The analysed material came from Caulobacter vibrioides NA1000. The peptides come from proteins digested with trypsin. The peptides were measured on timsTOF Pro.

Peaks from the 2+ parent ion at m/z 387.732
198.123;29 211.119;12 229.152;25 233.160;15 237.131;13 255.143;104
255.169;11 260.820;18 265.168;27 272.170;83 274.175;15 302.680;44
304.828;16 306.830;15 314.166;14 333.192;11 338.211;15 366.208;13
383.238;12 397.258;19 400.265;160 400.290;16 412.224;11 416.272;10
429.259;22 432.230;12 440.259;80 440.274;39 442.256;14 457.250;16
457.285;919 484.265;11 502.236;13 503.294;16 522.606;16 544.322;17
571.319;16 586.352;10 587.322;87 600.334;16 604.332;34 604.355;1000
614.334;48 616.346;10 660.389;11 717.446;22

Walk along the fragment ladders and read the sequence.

Precursor record: m/z 387.732 | charge 2+ | neutral mass 773.449 Da.

y ladder (C-terminus first), start = water + proton (19.018):
y2 272.170: +253.152 = maybe P + R; order not shown
y3 400.265: +128.095 = K
y4 457.285: +57.020 = G
y5 604.355: +147.070 = F
y6 717.446: +113.091 = L/I
The last y ion falls 57.01 short of MH+, which corresponds to G

Together the steps give GLFGK<gap 253.152>, with each open stretch written as its mass. Each L may be isoleucine.

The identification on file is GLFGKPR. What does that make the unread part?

253.152: PR, 253.154 by calculation
Its calculated mass is 773.455 Da, and the precursor gives 773.449.

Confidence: very strong, 99%
Ion assignments: 255.143 [y2-NH3], 272.170 [y2], 302.680 [y5++], 333.192 [internal FGK], 383.238 [y3-NH3], 400.265 [y3], 440.259 [y4-NH3], 457.285 [y4], 503.294 [b5], 587.322 [y5-NH3], 604.355 [y5], 717.446 [y6]